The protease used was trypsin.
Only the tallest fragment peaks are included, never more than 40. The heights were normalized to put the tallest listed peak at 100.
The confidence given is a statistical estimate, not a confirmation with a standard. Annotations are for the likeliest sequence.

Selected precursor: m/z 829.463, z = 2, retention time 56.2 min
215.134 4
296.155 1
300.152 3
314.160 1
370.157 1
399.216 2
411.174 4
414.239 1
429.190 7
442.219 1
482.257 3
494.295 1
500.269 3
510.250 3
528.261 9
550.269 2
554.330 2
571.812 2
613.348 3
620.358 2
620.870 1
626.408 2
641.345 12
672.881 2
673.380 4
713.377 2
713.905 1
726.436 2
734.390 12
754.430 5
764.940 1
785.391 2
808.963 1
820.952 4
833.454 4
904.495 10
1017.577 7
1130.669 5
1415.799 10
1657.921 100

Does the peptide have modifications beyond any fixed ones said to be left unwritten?
None to report.

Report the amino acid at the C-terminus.
Lysine, written K.

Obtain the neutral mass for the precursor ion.
1656.911 Da, i.e. (m/z − 1.00728) × 2.

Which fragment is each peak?
734.390 y6, 833.454 y7 +V, 904.495 y8 +A, 1017.577 y9 +L, 1130.669 y10 +L, 672.881 y12++ +DV, 1415.799 y13 +A, 764.940 y14++ +I, 429.190 b4, 528.261 b5 +V, 641.345 b6 +L, 754.430 b7 +L, 296.155 b3-H2O, 510.250 b5-H2O, 500.269 a5, 613.348 a6, 726.436 a7, 820.952 p-NH3++, 1657.921 p, 300.152 int. IAD

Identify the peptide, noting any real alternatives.
EIADVLLAVNRPYGK, probability 99%

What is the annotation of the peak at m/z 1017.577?
The ion y9 accounts for m/z 1017.577: the last 9 residues (LAVNRPYGK), charge 1+.

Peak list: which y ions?
y6, y7, y8, y9, y10, y12, y13 and y14.

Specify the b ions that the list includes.
b4, b5, b6 and b7.

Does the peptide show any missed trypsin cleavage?
Zero.